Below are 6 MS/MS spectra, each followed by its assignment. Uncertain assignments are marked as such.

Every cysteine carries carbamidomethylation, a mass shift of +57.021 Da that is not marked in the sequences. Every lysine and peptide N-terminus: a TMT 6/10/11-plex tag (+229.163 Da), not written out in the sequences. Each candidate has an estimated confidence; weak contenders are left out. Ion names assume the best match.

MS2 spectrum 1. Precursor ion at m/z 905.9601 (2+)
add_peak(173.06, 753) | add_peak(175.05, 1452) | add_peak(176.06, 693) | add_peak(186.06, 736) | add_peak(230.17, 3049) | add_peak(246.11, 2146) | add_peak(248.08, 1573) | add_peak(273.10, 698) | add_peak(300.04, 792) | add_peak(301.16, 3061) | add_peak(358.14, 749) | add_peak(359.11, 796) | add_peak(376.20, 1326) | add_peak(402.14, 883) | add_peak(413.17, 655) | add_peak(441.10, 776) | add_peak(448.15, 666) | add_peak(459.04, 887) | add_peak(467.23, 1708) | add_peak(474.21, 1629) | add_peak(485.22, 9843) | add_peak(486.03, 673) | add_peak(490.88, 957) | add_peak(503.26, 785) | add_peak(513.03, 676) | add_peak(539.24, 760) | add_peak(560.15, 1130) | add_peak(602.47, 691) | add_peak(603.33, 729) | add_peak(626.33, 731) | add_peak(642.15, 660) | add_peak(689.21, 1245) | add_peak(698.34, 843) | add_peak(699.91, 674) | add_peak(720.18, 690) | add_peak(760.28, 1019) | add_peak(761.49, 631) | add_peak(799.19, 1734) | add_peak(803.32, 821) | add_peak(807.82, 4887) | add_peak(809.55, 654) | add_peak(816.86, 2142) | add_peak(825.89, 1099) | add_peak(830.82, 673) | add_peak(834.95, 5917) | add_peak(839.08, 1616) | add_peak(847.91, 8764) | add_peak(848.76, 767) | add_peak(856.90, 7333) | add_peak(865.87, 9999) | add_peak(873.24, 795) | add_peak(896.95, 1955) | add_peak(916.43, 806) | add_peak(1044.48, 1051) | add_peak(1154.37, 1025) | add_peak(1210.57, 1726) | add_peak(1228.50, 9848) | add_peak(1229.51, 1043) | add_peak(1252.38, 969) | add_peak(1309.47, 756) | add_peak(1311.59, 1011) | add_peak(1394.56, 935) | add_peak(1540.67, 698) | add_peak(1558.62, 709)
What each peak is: y1 +R = 175.05, y2 +A = 246.11, y4 +VE = 474.21, y5 +E = 603.33, y7 +SI = 803.32, y8 +L = 916.43, y8^2 = 459.04, y9 +Q = 1044.48, y11 +PS = 1228.50, b1 +A = 301.16, y3-NH3 = 358.14, y6-H2O = 698.34, y11-H2O = 1210.57, y12-H3PO4 = 1311.59, b3-H3PO4 = 485.22, a1 = 273.10, b2 or y7^2 = 402.14, prec-H3PO4^2 = 856.90, prec-H2O^2 = 896.95, b3-H3PO4+i = 486.03, y11+i = 1229.51
Best hit: ATT(ph)PSQLSIEVEAR 70% or ATTPS(ph)QLSIEVEAR 30%

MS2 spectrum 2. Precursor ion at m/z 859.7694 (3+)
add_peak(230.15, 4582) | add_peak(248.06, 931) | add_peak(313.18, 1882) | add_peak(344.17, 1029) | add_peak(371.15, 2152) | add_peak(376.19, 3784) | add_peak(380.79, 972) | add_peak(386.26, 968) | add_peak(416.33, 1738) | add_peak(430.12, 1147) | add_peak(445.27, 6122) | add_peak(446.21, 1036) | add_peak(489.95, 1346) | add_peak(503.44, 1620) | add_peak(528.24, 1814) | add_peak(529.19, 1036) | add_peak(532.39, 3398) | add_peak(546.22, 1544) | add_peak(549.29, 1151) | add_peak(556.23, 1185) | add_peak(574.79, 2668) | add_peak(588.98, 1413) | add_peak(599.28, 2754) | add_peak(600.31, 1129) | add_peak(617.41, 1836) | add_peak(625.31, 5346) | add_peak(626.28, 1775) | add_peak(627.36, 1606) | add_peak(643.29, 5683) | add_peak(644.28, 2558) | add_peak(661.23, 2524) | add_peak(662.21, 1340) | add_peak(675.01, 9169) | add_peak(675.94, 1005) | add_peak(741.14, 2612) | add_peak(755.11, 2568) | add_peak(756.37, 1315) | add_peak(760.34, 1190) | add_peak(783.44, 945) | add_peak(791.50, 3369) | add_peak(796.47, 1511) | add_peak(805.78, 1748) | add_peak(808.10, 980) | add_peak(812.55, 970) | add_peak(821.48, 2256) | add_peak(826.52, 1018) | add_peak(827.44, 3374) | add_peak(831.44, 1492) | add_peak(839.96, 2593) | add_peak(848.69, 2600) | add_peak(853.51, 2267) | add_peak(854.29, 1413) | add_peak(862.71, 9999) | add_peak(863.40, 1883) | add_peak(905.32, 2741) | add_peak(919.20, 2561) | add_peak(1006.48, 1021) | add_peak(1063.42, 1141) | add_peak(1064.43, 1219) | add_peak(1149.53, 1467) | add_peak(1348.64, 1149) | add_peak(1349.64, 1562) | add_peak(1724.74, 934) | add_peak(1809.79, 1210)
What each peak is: y1 +K = 376.19, y4 +PTS(ph) = 741.14, y4^2 = 371.15, b1 +R = 386.26, b2 +Y = 549.29, b4 +PN = 760.34, b4^2 = 380.79, b5^2 +V = 430.12, b6 +F = 1006.48, b7 +G = 1063.42, b7^2 = 532.39, b8^2 +I = 588.98, b9^2 +G = 617.41, b10 +D = 1348.64, b10^2 = 675.01, b11^2 +C = 755.11, b12^2 +T = 805.78, b13^2 +N = 862.71, b14^2 +L = 919.20, y2-H3PO4 = 445.27, y3-H3PO4 = 546.22, y4-H3PO4 = 643.29, y5-H3PO4 = 756.37, b12-H2O^2 = 796.47, b13-H2O^2 = 853.51, a5 = 831.44, prec-H3PO4^3 = 827.44, y2-H3PO4+i = 446.21
Best hit: RYPNVFGIGDCTNLPTS(ph)K 95% or RYPNVFGIGDCTNLPT(ph)SK 5%
Elemental formula: C105[13C]8H180N27[15N]2O35PS; Monoisotopic mass: 2576.2864 Da

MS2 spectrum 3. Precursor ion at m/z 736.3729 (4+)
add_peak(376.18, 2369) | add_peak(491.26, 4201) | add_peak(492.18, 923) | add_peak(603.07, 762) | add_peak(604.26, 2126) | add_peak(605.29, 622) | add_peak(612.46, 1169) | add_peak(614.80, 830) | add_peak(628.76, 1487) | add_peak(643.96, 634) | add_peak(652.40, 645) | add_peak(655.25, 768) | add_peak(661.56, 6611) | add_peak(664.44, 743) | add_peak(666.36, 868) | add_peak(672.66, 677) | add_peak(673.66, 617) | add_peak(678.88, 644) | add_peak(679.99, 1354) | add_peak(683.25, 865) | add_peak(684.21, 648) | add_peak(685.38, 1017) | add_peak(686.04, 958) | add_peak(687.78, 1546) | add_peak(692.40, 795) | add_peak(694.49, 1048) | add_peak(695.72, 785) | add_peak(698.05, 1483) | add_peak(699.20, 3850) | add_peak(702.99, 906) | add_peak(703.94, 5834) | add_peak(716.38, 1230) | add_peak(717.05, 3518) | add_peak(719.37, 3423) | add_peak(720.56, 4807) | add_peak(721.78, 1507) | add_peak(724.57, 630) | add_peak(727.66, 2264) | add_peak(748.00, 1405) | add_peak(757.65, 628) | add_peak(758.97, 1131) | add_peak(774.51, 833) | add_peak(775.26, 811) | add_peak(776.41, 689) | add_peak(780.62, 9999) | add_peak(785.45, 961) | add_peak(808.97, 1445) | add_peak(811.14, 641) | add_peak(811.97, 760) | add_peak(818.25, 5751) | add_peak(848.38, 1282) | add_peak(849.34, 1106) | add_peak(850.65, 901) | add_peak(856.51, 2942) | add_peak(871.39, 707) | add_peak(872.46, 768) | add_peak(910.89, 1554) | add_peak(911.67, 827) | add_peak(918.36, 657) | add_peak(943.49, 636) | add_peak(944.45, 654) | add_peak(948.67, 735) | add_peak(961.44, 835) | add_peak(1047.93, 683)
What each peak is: y1 +K = 376.18, y2 +D = 491.26, y3 +L = 604.26, y4 +D = 719.37, y5 +E = 848.38, y6 +L = 961.44, b6 = 871.39, b9^2 +YIR = 652.40, b10^2 +H = 720.56, b14^3 = 661.56, b15^2 +L = 1047.93, b15^3 = 699.20, b17^3 +ED = 780.62, b18^3 +L = 818.25, y6-H2O = 943.49, y6-NH3 = 944.45, y10-H3PO4^2 = 702.99, y2+i = 492.18, y3+i = 605.29
Best hit: LDGENIYIRHS(ph)NLM(ox)LEDLDK 90% or LDGENIY(ph)IRHSNLM(ox)LEDLDK 5%
Elemental formula: C119[13C]8H207N30[15N]2O43PS; Monoisotopic mass: 2941.4662 Da

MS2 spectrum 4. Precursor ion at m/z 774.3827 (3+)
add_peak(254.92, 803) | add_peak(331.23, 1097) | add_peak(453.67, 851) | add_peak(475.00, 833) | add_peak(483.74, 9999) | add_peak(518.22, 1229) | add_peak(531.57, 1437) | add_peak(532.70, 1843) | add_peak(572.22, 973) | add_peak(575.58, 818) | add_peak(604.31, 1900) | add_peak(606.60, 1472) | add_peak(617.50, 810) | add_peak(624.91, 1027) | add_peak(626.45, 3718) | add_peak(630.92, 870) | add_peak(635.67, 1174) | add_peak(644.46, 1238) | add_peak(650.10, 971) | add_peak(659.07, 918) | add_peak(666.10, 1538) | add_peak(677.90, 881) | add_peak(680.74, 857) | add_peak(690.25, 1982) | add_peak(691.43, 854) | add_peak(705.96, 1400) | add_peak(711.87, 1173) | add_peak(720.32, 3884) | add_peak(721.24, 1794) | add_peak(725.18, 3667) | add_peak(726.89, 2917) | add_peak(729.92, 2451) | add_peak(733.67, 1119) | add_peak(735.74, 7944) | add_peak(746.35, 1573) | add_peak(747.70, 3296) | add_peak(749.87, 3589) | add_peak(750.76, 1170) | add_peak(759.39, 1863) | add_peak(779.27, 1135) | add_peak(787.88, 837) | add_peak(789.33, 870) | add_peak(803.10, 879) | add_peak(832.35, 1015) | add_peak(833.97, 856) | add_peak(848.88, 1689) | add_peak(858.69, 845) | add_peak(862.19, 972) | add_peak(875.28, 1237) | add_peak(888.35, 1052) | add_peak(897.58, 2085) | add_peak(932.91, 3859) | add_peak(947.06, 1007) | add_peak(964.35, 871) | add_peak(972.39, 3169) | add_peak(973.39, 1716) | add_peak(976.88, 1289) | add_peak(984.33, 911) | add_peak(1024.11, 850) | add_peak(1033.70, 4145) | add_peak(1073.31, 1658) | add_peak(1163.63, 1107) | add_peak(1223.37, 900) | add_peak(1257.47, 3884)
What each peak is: y6 = 572.22, y7 +S = 659.07, y8 +S = 746.35, y10 +PE = 972.39, y11 +T = 1073.31, y13 +LA = 1257.47, y18^3 = 617.50, b7^2 = 532.70, b9^2 +LA = 624.91, b7-H3PO4^2 = 483.74, b10-H3PO4^2 = 626.45, b15-H3PO4^2 = 862.19, b16-H3PO4^2 = 897.58, y9 or b14^2 = 875.28, b17-H3PO4^2 or y19-H3PO4^2 = 932.91, y10+i = 973.39
Best hit: ELS(ph)RPGDLATPESSAAASPR 98%
Elemental formula: C91[13C]4H159N27[15N]O37P; Monoisotopic mass: 2320.1263 Da

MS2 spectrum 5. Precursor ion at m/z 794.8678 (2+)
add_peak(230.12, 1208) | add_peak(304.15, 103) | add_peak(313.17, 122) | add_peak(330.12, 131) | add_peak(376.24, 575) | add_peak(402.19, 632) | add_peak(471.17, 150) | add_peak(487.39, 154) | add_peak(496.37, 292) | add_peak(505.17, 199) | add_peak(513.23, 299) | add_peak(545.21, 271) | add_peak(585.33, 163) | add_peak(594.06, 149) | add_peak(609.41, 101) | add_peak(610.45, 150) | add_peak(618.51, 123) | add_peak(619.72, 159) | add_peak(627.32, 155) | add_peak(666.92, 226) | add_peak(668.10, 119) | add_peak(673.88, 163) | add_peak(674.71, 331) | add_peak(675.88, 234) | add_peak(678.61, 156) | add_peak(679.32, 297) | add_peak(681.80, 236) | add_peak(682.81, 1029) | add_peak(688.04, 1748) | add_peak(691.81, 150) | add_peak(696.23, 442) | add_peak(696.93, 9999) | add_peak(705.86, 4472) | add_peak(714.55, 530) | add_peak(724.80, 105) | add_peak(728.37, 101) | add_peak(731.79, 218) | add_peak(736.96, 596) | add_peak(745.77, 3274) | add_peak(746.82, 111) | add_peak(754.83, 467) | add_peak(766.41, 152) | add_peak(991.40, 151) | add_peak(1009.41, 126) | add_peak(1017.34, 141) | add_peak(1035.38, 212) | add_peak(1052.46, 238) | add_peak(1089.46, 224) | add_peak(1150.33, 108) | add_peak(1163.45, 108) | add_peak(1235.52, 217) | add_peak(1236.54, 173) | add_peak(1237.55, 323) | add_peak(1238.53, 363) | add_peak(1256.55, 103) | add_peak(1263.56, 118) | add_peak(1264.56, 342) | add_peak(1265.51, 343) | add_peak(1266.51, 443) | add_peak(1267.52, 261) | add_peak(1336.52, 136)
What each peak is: y1 +K = 376.24, y2 +H = 513.23, y4 +PS = 696.93, b2 +GD = 402.19, y2-NH3 = 496.37, y4-H2O = 679.32, y5-H3PO4 = 766.41, y7-H3PO4 = 1089.46, y7-H3PO4^2 = 545.21, b3-H3PO4 = 471.17, b4-H3PO4 = 627.32, prec-H3PO4^2 = 745.77
Best hit: GDS(ph)RS(ph)PSHK 70% or GDS(ph)RSPS(ph)HK 20%

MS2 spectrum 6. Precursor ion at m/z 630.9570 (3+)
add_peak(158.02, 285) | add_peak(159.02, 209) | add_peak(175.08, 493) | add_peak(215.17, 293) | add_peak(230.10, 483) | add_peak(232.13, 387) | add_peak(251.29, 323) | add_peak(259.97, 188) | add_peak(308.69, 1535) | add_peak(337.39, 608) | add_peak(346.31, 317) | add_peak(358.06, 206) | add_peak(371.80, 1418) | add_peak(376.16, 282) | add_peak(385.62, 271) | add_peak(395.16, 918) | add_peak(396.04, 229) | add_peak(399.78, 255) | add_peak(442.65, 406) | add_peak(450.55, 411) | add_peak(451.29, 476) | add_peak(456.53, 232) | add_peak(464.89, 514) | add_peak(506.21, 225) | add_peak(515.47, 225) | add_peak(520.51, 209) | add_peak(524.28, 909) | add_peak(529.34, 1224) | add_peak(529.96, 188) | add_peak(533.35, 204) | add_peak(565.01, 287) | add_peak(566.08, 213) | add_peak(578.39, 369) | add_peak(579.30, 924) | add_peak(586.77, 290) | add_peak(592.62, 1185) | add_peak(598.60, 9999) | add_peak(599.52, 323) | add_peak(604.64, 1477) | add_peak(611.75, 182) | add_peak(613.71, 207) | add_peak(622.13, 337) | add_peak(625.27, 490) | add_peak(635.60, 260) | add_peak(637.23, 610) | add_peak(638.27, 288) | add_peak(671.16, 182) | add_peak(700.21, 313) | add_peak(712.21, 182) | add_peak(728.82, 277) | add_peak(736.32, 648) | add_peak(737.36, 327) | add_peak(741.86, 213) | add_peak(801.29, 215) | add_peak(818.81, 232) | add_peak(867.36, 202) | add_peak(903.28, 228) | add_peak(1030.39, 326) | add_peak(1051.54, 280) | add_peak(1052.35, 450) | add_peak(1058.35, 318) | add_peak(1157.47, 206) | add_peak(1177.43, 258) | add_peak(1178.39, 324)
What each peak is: y1 +R = 175.08, y3 +GY = 395.16, y4 +E = 524.28, y5 +I = 637.23, y6 +V = 736.32, y8 +WE = 1051.54, b3^2 +RDD = 308.69, b7^2 = 578.39, y1-NH3 = 158.02, y4-H2O = 506.21, y10-H3PO4 = 1177.43, b5-H3PO4^2 = 371.80, b6-H3PO4^2 = 464.89, b7-H3PO4^2 = 529.34, b11-H3PO4^2 = 728.82, prec-H3PO4^3 = 598.60, y3+i = 396.04, y6+i = 737.36
Best hit: RDDGS(ph)WEVIEGYR 99%
Elemental formula: C76[13C]4H121N21[15N]O29P; Monoisotopic mass: 1889.8512 Da

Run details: Sample source (organism): Homo sapiens. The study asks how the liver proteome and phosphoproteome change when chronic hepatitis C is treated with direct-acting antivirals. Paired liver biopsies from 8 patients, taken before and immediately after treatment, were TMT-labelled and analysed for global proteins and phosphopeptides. These spectra were measured on Orbitrap Fusion. Low-resolution MS/MS; allow 0.5 m/z on fragment masses.